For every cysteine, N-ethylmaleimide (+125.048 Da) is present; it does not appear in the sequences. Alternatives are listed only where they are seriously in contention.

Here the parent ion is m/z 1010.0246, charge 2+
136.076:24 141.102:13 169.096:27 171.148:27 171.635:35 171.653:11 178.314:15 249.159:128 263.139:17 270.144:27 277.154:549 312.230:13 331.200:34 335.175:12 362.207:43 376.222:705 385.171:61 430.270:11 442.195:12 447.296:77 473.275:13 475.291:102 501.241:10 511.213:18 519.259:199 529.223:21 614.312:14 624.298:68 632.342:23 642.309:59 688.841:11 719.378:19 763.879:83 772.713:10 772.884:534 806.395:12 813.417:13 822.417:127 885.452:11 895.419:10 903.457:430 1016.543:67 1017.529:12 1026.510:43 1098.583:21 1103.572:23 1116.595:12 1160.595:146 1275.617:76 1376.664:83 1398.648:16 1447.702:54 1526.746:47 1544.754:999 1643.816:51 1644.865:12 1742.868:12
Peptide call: IYVVPATDGSLPSSLPSGMK
Estimated probability: 99%
Modifications: none | Chemical formula: C90H147N21O29S | Calculated mass: 2018.0394 Da | Share of listed intensity explained: 92% | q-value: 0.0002 | Measured neutral mass: 2018.035 Da | Stretches of unproven order: I1-Y2, P16-S17, G18-K20
Fragment ions: Imm-Y = 136.076, int. PA-28 = 141.102, int. PA = 169.096, a2 = 249.159, int. YV = 263.139, int. PAT = 270.144, b2 = 277.154, y3 = 335.175, int. YVV = 362.207, b3 = 376.222, int. PATD = 385.171, int. PATDG = 442.195, a4 = 447.296, b4 = 475.291, y5-18 = 501.241, y5 = 519.259, int. PATDGS = 529.223, y6 = 632.342, y14(2+) = 688.841, y7 = 719.378, y16-18(2+) = 763.879, y16(2+) = 772.884, y8 = 806.395, y17-18(2+) = 813.417, y17(2+) = 822.417, y9-18 = 885.452, y9 = 903.457, y10 = 1016.543, b11-18 = 1098.583, y11 = 1103.572, b11 = 1116.595, y12 = 1160.595, y13 = 1275.617, y14 = 1376.664, y15 = 1447.702, y16-18 = 1526.746, y16 = 1544.754, y17 = 1643.816, y18 = 1742.868

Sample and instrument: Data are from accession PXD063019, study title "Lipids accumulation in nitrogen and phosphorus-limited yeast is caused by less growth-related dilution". Species in the dataset: Yarrowia lipolytica and Rhodotorula toruloides. The protease used was trypsin. Spectra were acquired by HCD fragmentation.